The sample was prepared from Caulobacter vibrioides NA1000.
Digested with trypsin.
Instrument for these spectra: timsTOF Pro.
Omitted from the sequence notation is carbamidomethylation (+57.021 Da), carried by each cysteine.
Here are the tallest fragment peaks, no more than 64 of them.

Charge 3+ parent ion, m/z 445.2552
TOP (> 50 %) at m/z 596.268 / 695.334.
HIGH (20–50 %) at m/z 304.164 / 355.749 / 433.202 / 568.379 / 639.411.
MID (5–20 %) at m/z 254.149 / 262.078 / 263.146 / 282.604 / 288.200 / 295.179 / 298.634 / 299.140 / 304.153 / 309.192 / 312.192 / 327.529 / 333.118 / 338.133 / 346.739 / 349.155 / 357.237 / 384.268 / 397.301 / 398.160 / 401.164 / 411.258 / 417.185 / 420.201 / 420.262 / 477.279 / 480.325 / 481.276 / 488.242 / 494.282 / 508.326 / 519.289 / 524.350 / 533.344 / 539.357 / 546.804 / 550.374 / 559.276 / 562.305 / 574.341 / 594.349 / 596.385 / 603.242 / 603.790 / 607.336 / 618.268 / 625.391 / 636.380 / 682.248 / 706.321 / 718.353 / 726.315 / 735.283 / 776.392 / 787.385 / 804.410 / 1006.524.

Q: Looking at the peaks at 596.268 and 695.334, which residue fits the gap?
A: Here the gap is 99.066, a match for valine (V) with its residue mass of 99.068.

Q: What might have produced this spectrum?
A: AKKPTLVYEER (99%)

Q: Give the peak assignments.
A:
304.164	y2
433.202	y3
596.268	y4
298.634	y4^2
695.334	y5
1006.524	y8
639.411	b6
508.326	b5-18
312.192	PTL internal
411.258	PTLV internal

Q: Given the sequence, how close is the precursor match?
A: We calculate m/z 445.2540, so the error is +2.7 ppm.

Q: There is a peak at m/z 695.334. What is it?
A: The peak at m/z 695.334 is y5: the last 5 residues (VYEER), charge 1+.

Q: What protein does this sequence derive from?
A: Outer membrane protein assembly factor BamD (bamD, Q9A6U9), residues 29 to 39.

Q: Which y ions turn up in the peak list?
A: y2, y3, y4, y5 and y8.